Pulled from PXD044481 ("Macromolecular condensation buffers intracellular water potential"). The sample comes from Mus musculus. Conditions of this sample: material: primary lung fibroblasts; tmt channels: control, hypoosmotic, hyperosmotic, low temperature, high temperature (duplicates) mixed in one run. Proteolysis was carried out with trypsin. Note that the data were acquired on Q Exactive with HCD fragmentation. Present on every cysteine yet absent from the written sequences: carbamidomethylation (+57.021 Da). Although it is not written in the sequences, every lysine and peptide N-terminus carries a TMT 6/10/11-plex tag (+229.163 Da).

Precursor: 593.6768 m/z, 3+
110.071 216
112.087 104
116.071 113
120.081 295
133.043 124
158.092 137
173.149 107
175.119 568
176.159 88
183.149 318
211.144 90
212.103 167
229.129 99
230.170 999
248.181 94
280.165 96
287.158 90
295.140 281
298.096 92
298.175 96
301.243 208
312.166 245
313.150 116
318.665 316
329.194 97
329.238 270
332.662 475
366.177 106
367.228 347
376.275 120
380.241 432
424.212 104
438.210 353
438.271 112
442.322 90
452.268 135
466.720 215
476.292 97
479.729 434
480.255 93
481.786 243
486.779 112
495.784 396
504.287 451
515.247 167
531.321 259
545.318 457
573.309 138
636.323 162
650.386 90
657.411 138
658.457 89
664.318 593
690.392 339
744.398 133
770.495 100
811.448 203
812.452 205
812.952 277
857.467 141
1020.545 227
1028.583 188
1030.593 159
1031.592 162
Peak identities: 175.119 y1+ +R, 480.255 y4+ +SFA, 690.392 y6+ +PL, 1020.545 y10+, 380.241 b3++ +KGD, 452.268 b5++ +GS, 495.784 b6++ +S, 545.318 b7++ +V, 650.386 b9++ +PL, 158.092 y1-NH3+, 229.129 y2-NH3+, 486.779 b6-H2O++, 280.165 int(PLS-H2O), 298.175 int(PLS), 112.087 imm R-NH3, 120.081 imm F, 230.170 whole tag
Putative IDs:
1. KGDGSSVPLSFAR, 99%
Molecular formula: C73[13C]8H133N19[15N]2O23
Mass error: -0.4 ppm
Intensity explained: 33%
Cleavages seen: 6 of 12
Source protein: Nucleolar MIF4G domain-containing protein 1 (Nom1, Q3UFM5)
Species: Mus musculus
Order not shown by the fragments: K1-D3, G4-S5, P8-L9, S10-A12